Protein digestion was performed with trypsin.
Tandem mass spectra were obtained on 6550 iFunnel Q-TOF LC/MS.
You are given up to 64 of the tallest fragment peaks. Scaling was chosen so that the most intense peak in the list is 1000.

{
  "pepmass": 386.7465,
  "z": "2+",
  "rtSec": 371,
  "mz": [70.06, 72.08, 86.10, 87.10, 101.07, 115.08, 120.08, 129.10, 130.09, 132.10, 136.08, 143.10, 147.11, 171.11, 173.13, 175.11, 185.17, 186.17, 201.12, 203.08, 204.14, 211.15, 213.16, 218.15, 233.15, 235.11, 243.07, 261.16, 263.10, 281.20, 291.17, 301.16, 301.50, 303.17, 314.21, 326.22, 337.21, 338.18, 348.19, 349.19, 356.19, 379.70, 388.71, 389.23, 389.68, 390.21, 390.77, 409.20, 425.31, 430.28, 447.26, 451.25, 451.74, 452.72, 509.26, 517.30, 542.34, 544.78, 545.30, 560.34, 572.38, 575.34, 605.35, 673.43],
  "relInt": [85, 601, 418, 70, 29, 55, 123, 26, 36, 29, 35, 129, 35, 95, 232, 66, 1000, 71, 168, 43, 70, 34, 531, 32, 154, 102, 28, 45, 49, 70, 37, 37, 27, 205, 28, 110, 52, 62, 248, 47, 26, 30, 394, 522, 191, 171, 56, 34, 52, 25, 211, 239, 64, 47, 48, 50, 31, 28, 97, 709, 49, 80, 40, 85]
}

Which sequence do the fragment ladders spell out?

Precursor neutral mass is 771.478 Da (m/z 386.7465, charge state 2+).

y series, C-terminal residue first, counted from water plus a proton (19.018):
y1 147.11: +128.09 = K
y2 204.14: +57.03 = G
y3 291.17: +87.03 = S
y4 348.19: +57.02 = G
y5 447.26: +99.07 = V
y6 560.34: +113.08 = L/I
y7 673.43: +113.09 = L/I
How far from the last y ion to MH+? 99.06 = V

b series from the N-terminal end, starting value H+ (1.007):
b2 213.16: +212.15 = a gap that could be L/I + V
b4 425.31: +212.15 = a gap that could be L/I + V

We match the spectrum to VLLVGSGK, calculated mass 771.485 Da. Telling L from I takes more than these masses.

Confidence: 99%
Peak assignments: 72.08 imm(V), 86.10 imm(L/I), 129.10 y1-H2O, 130.09 y1-NH3, 147.11 y1, 185.17 a2, 204.14 y2, 213.16 b2, 291.17 y3, 337.21 y7++, 348.19 y4, 425.31 b4, 447.26 y5, 542.34 y6-H2O, 560.34 y6, 673.43 y7